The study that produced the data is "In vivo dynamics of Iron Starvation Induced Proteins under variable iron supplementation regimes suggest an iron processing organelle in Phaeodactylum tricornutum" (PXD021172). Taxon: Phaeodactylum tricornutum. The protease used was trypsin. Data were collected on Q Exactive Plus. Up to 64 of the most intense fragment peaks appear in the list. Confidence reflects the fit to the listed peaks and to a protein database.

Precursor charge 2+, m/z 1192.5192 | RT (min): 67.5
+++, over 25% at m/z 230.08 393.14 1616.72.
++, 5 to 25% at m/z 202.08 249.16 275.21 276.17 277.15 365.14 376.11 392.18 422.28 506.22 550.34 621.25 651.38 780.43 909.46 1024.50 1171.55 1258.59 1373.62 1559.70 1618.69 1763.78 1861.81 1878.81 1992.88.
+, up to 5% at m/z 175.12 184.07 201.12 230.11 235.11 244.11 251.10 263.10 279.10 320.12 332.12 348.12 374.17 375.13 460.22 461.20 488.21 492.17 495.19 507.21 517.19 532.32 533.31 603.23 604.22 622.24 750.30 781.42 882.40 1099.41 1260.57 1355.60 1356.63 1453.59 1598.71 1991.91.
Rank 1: NDYIDFGWDSFDEETQFKK, confident
Modifications: none
Formula: C109H146N24O37
Monoisotopic mass: 2383.0281 Da
Precursor mass error: -1.8 ppm
Explained intensity: 89%
Bonds covered: 16 of 18
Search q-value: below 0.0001
Peak annotations: [(275.21, "y2"), (422.28, "y3"), (550.34, "y4"), (651.38, "y5"), (780.43, "y6"), (909.46, "y7"), (1024.50, "y8"), (1171.55, "y9"), (1258.59, "y10"), (1373.62, "y11"), (1559.70, "y12"), (1616.72, "y13"), (1763.78, "y14"), (882.40, "y14^2"), (1878.81, "y15"), (1991.91, "y16"), (230.08, "b2"), (393.14, "b3"), (506.22, "b4"), (621.25, "b5"), (532.32, "y4-H2O"), (533.31, "y4-NH3"), (1355.60, "y11-H2O"), (1598.71, "y13-H2O"), (1861.81, "y15-NH3"), (375.13, "b3-H2O"), (376.11, "b3-NH3"), (488.21, "b4-H2O"), (603.23, "b5-H2O"), (604.22, "b5-NH3"), (750.30, "b6-H2O"), (202.08, "a2"), (365.14, "a3"), (230.11, "int TQ"), (235.11, "int SF"), (244.11, "int GW"), (249.16, "int YI-CO"), (251.10, "int DY-CO"), (263.10, "int DF"), (276.17, "int FK"), (277.15, "int YI"), (279.10, "int DY"), (320.12, "int DFG"), (392.18, "int DYI"), (507.21, "int DYID")]